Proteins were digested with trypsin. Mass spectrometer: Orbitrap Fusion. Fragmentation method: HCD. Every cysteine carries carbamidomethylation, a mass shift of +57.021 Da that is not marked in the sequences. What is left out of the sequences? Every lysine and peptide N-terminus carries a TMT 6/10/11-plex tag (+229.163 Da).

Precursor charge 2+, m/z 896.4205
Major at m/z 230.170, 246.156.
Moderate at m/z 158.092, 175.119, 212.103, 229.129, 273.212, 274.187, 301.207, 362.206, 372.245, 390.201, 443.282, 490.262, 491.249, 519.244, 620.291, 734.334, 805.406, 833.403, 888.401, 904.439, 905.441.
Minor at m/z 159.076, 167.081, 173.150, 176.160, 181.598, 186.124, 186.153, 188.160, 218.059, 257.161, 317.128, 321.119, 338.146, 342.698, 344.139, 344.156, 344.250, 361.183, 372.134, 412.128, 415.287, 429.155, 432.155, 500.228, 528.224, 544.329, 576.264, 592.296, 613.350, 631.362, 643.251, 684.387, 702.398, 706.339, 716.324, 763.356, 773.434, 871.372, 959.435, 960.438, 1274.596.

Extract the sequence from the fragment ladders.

Precursor (2+) at m/z 896.4205: neutral mass 1790.826 Da.

The y ladder begins at 19.018 (water plus a proton) and is read from the C-terminus:
y1 175.119: +156.101 = R
y2 246.156: +71.037 = A
y3 361.183: +115.027 = D
y? 888.401: +527.218 = residues not identified by this step
y? 959.435: +71.034 = A
The last y ion falls 832.40 short of MH+, which corresponds to residues not identified by this step

For the b series, read from the N-terminus and start from a proton (1.007):
b1 390.201: +389.194 = C(+57.02) with the terminal +229.16
b2 519.244: +129.043 = E
b3 620.291: +101.047 = T
b4 734.334: +114.043 = N
b5 833.403: +99.069 = V
b6 904.439: +71.036 = A

Sequence with mass gaps: CETNVA{527.218}DAR.

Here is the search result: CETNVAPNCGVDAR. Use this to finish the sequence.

527.218: PNC(+57.02)GV, 527.216 by calculation
Calculated mass 1790.824 Da; observed 1790.826 Da.

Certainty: 99%
Peak identities: 175.12: y1 | 246.16: y2 | 361.18: y3 | 888.40: y8 | 959.44: y9 | 390.20: b1 | 519.24: b2 | 620.29: b3 | 734.33: b4 | 833.40: b5 | 904.44: b6 | 158.09: y1-NH3 | 229.13: y2-NH3 | 344.16: y3-NH3 | 871.37: y8-NH3 | 716.32: b4-H2O | 362.21: a1 | 491.25: a2 | 592.30: a3 | 706.34: a4 | 805.41: a5 | 212.10: internal PN | 218.06: internal CG | 317.13: internal CGV | 372.13: internal PNC | 429.16: internal PNCG | 432.16: internal CGVD | 528.22: internal PNCGV | 643.25: internal PNCGVD | 230.17: tag ion | 905.44: b6 isotope